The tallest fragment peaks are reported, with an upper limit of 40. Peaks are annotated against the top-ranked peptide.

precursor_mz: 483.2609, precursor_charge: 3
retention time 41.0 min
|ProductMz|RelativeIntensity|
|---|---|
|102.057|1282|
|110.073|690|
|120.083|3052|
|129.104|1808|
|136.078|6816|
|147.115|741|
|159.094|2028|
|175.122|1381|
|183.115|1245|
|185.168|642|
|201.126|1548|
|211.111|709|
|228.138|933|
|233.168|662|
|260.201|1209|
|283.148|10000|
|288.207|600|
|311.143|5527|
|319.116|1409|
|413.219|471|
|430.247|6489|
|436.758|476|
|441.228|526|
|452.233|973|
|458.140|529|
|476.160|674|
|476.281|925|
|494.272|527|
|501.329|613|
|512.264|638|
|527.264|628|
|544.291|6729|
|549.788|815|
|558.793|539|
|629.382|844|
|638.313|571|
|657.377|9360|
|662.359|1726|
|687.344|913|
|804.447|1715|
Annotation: 175.12 [y1 +R] | 441.23 [y3 +HE] | 512.26 [y4 +A] | 110.07 [imm H]
Sequence: DGLAHISELAHER - outside chance, 20% / TKAAEGEVWTDLK - outside chance, 20%
More than one sequence is compatible with the scan.
Measured neutral mass: 1446.761 Da

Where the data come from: Sample conditions: material: bacterial cells; medium: meat simulation medium; time: exponential growth phase. Proteolysis: trypsin. The instrument was Q Exactive HF-X, and the fragmentation method was HCD.